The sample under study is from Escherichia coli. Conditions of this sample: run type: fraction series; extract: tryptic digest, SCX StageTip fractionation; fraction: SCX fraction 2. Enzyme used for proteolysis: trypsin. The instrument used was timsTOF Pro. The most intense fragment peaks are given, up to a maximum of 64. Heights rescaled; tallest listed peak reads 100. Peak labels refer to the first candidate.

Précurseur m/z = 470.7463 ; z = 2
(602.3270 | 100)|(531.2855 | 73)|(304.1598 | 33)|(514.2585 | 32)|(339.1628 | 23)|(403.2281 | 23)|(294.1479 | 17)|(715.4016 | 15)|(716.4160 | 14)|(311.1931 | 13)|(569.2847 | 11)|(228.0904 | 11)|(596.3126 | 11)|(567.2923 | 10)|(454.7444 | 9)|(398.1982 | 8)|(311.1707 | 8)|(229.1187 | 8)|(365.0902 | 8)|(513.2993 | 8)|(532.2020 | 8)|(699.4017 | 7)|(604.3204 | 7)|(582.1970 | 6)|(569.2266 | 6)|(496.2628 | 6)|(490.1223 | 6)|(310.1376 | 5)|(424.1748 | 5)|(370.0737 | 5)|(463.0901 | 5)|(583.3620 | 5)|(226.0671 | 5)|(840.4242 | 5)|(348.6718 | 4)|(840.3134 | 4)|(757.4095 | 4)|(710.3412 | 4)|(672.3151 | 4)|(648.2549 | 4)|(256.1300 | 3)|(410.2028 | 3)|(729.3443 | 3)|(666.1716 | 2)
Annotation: 229.1187 is int(VE); 304.1598 is y2; 311.1707 is a3; 339.1628 is b3; 403.2281 is y3; 410.2028 is b4; 514.2585 is y4-NH3; 531.2855 is y4; 602.3270 is y5; 715.4016 is y6
Best match: (pyro)-QNLAQVER 0.99
Modified residues: cyclisation to pyroglutamate on the N-terminus
Elemental formula: C39H65N13O14
Theoretical neutral mass: 939.4774 Da
Bonds covered: 5 of 7
Protein: Transketolase 2 (tktB, P33570)
Taxon: Escherichia coli
Neutral mass: 939.478 Da